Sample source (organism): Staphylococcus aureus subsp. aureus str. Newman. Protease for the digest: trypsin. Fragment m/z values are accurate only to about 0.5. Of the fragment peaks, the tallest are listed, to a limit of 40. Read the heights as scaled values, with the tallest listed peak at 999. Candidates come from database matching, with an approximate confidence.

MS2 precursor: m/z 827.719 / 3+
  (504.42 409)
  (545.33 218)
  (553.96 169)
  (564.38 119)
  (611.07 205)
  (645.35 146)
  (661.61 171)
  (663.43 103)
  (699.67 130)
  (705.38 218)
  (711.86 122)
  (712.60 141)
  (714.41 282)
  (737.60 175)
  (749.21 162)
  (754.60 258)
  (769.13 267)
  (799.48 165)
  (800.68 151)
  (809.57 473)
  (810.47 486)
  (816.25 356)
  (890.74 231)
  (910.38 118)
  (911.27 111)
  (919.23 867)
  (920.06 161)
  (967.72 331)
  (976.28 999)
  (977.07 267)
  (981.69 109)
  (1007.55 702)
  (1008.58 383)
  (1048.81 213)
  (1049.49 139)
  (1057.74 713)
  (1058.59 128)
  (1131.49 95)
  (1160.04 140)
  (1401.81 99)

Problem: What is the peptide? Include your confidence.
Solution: YGFYNGNENTTNVPEHVIEAGR, 0.99

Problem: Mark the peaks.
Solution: y(9)(2+) at 504.42, y(5) at 545.33, y(10)(2+) at 553.96, y(11)(2+) at 611.07, b(5) at 645.35, y(12)(2+) at 661.61, y(19)(3+) at 705.38, y(13)(2+) at 711.86, y(20)(3+) at 754.60, y(14)(2+) at 769.13, b(7) at 816.25, y(16)(2+) at 890.74, y(8) or b(16)-H2O(2+) at 910.38, y(17)(2+) at 919.23, y(18)(2+) at 976.28, y(9) at 1007.55, y(9) isotope at 1008.58, y(19)(2+) at 1057.74, y(20)(2+) at 1131.49, y(21)(2+) at 1160.04

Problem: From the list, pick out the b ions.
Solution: b5 and b7.

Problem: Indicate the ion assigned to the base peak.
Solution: At m/z 976.28: y(18)(2+), corresponding to the last 18 residues (NGNENTTNVPEHVIEAGR), charge 2+.